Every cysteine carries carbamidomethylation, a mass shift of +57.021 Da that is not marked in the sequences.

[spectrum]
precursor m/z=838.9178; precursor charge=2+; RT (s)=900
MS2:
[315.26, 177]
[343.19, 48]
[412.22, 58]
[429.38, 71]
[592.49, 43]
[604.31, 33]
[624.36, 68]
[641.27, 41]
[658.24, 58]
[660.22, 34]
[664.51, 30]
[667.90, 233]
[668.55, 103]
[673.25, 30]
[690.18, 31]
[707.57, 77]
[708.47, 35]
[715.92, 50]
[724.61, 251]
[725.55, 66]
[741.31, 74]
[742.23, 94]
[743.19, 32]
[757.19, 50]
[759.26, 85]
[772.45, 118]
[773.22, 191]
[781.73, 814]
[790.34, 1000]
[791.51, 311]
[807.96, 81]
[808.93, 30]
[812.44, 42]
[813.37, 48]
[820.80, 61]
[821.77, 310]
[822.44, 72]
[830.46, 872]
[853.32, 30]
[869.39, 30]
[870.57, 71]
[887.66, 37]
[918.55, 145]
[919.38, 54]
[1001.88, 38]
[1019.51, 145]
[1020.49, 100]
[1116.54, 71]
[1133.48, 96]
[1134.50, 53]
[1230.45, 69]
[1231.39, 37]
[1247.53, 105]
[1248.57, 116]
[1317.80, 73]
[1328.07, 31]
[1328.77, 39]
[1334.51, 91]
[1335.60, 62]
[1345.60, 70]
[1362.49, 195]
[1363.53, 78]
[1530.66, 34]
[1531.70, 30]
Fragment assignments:
790.34  y7+
781.73  y14++
791.51  y7+ iso1
724.61  y13++
667.90  y12++
1362.49  b12+
773.22  y7-NH3+
315.26  y3+
1019.51  y9+
918.55  y8+
772.45  y14-H2O++ or y7-H2O+
1248.57  b11+
1247.53  y11+
1020.49  y9+ iso1
1133.48  y10+
742.23  b7-NH3+
1334.51  y12+
759.26  b7+
1363.53  b12+ iso1
741.31  b7-H2O+
429.38  y4+
1116.54  y10-NH3+
1345.60  b12-NH3+
624.36  y11++
1335.60  y12+ iso1
658.24  b6+
919.38  y8+ iso1
1134.50  y10+ iso1
343.19  b3+
641.27  b6-NH3+
1530.66  b14+
743.19  b7-NH3+ iso1
869.39  b8-H2O+
1531.70  b14+ iso1
Potential peptides:
#1 DNLSNNTKPTYNPAK	99%
Mods: none
Matched intensity: 67%
Bond coverage: 11 of 14
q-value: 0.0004
Source protein: Clostridial hydrophobic W (FXB42_00070, A0A5D0WVC5)
Taxon: Acetobacterium wieringae
Peptide ends: one end was not made by the enzyme
Stretches of unproven order: P9-Y11, P13-A14

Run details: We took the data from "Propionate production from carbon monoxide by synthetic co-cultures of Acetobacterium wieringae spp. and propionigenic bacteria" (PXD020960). Species listed for the study: Acetobacterium wieringae and Anaerotignum neopropionicum DSM 3847. Experimental condition: strain: Acetobacterium wieringae strain JM + Anaerotignum neopropionicum DSM 3847; material: cell pellet; treatment: carbon monoxide with 20 mM acetate; medium: basal medium with 1 mM formate, 0.1 g/L yeast extract, 20 mM acetate, CO/N2/CO2 (50:30:20) headspace; time: day 15; extract: SDS lysate, in-gel trypsin digest; fraction: gel slice 1. The digest was prepared with trypsin. Spectra were acquired by CID fragmentation; the instrument was LTQ Orbitrap. Fragments were measured at unit resolution, so match them within 0.5 m/z.